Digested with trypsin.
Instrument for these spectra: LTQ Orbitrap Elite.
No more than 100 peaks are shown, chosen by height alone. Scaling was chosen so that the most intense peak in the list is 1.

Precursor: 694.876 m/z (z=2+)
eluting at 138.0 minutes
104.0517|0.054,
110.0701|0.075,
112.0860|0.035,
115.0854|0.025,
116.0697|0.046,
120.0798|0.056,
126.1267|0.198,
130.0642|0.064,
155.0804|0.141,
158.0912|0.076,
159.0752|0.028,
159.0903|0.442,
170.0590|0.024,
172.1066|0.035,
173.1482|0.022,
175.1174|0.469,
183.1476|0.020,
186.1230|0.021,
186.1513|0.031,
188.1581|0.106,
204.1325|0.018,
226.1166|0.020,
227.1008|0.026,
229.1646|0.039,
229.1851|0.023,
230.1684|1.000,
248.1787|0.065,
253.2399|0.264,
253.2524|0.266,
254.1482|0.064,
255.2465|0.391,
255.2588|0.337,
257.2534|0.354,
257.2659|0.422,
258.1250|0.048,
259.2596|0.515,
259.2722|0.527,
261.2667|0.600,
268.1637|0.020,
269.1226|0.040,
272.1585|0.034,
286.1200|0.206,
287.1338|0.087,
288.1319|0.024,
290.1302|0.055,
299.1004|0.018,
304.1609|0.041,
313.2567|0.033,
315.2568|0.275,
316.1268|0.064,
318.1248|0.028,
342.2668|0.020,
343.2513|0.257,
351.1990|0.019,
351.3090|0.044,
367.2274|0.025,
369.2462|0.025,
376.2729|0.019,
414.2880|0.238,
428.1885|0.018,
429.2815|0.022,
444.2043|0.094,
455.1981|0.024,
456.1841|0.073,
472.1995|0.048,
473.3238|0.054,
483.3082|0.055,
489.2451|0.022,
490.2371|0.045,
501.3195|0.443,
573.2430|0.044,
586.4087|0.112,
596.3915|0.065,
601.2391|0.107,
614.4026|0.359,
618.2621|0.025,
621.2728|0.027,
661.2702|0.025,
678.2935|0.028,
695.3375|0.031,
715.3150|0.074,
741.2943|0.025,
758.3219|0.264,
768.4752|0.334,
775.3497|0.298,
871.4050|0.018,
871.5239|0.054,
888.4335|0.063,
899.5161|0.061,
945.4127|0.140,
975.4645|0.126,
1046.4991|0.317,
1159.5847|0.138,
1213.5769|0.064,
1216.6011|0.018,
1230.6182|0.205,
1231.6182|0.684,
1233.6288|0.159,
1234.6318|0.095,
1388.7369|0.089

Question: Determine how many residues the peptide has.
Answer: A total of 10 residues.

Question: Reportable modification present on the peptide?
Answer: Yes, record a TMT 6/10/11-plex tag on the N-terminus.

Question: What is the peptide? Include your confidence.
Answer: [+229.1629]-IASLPGMWER (99%)

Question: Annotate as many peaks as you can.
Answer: whole tag (230.1684) | y1 (175.1174) | b3 (501.3195) | imm. W (159.0903) | b4 (614.4026) | b6 (768.4752) | y9 (1046.4991) | y6 (775.3497) | a1 (315.2568) | y6-NH3 (758.3219) | b1 (343.2513) | b2 (414.2880) | internal PGM (286.1200) | reporter (126.1267) | y8 (975.4645) | a4 (586.4087) | internal PGMWE (601.2391) | parent (1388.7369) | y2-NH3 (287.1338) | y1-NH3 (158.0912) | b4-H2O (596.3915) | internal ASL-H2O (254.1482) | y7 (888.4335) | b7 (899.5161) | b3-H2O (483.3082) | imm. M (104.0517) | a3 (473.3238) | a7 (871.5239) | internal PGMW (472.1995) | y3 (490.2371) | y2 (304.1609) | imm. R-NH3 (112.0860) | internal ASL (272.1585) | y5 (678.2935) | y4 (621.2728) | y5-NH3 (661.2702) | internal LPG (268.1637) | y7-NH3 (871.4050)

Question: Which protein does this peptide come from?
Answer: Kynurenine---oxoglutarate transaminase / cysteine-S-conjugate beta-lyase / glutamine (MGAL_10B066677, A0A8B6CIR3), residues 305 to 314.

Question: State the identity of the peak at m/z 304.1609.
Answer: m/z 304.1609 = y2; the last 2 residues (ER), charge 1+.

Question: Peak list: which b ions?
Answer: b1, b2, b3, b4, b6 and b7.